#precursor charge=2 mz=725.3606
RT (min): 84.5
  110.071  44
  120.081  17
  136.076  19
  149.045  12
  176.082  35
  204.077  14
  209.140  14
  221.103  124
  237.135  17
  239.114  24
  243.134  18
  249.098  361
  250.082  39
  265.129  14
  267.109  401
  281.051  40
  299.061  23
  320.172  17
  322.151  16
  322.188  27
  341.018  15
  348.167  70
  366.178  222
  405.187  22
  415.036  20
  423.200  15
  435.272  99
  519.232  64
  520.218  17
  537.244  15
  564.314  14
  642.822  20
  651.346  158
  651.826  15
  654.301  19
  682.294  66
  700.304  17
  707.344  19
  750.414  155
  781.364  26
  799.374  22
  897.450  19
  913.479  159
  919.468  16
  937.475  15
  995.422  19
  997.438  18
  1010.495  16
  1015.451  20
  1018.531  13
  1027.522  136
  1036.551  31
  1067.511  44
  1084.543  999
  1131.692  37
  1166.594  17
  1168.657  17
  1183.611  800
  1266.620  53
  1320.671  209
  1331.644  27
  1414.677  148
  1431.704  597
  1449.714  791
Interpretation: EHVGNYVSELRF - almost certain
Mods: none
Chemical formula: C65H96N18O20
Calculated monoisotopic mass: 1448.7048 Da
Precursor mass error: +1.3 ppm
Share of listed intensity explained: 79%
Bonds covered: 11 of 11
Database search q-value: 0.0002
Ions assigned: [(322.188, "y2"), (435.272, "y3"), (564.314, "y4"), (651.346, "y5"), (750.414, "y6"), (913.479, "y7"), (1027.522, "y8"), (1084.543, "y9"), (1183.611, "y10"), (1320.671, "y11"), (267.109, "b2"), (366.178, "b3"), (423.200, "b4"), (537.244, "b5"), (700.304, "b6"), (799.374, "b7"), (1015.451, "b9"), (642.822, "b11^2+"), (1010.495, "y8-NH3"), (1067.511, "y9-NH3"), (1166.594, "y10-NH3"), (249.098, "b2-H2O"), (348.167, "b3-H2O"), (405.187, "b4-H2O"), (519.232, "b5-H2O"), (520.218, "b5-NH3"), (682.294, "b6-H2O"), (781.364, "b7-H2O"), (997.438, "b9-H2O"), (1266.620, "b11-H2O"), (239.114, "a2"), (1449.714, "prec"), (209.140, "HV-CO internal"), (237.135, "HV internal"), (243.134, "EL internal"), (110.071, "immonium H"), (120.081, "immonium F"), (136.076, "immonium Y")]

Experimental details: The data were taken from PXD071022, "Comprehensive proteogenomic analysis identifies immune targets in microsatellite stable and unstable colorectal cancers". The sample analysed here came from Homo sapiens. Recorded for this sample: material: primary tumor tissue (colon); clinical group: colorectal adenocarcinoma; extract: HLA class I peptides (W6/32 immunoprecipitation). A protease was not used on the sample before the peptides were measured. Mass spectrometer used: Orbitrap Ascend.